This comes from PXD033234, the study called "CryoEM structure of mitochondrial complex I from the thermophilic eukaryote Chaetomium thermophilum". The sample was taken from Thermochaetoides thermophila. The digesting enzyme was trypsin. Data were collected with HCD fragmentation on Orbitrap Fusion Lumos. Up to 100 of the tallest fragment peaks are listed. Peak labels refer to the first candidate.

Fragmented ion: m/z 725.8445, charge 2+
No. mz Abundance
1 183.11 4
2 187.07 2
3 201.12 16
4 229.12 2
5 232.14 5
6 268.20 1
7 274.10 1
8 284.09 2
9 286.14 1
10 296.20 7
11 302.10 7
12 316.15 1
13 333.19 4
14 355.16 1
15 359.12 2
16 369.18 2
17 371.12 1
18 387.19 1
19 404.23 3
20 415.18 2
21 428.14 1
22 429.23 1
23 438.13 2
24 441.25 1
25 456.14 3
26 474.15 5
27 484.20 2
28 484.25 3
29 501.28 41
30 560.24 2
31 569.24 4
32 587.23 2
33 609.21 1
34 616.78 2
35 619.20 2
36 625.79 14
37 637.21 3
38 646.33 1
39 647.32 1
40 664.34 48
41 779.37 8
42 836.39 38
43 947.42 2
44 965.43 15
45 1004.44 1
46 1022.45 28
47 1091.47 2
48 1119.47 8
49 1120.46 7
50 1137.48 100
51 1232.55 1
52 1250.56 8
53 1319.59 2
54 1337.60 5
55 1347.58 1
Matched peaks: 183.11 b2-H2O | 187.07 internal GE | 201.12 b2 | 229.12 internal IN(deam) | 232.14 y2 | 284.09 internal N(deam)GE-H2O | 286.14 internal IN(deam)G | 296.20 b3-H2O | 302.10 internal N(deam)GE | 316.15 internal SIN(deam) | 333.19 y3 | 359.12 internal N(deam)GEG | 404.23 y4 | 415.18 internal IN(deam)GE | 429.23 b4 | 484.25 y5-NH3 | 501.28 y5 | 560.24 y11-H2O 2+ | 569.24 y11 2+ | 616.78 y12-H2O 2+ | 625.79 y12 2+ | 646.33 y6-H2O | 647.32 y6-NH3 | 664.34 y6 | 779.37 y7 | 836.39 y8 | 947.42 y9-H2O | 965.43 y9 | 1004.44 y10-H2O | 1022.45 y10 | 1119.47 y11-H2O | 1120.46 y11-NH3 | 1137.48 y11 | 1232.55 y12-H2O | 1250.56 y12 | 1319.59 y13-H2O | 1337.60 y13
Sequences that fit:
1. LSIN(deam)GEGDYPATGR	almost certain
Mods: deamidation on N4
Calculated mass: 1449.6736 Da
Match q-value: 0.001
Species: Chaetomium thermophilum
Order taken from the database: G13-R14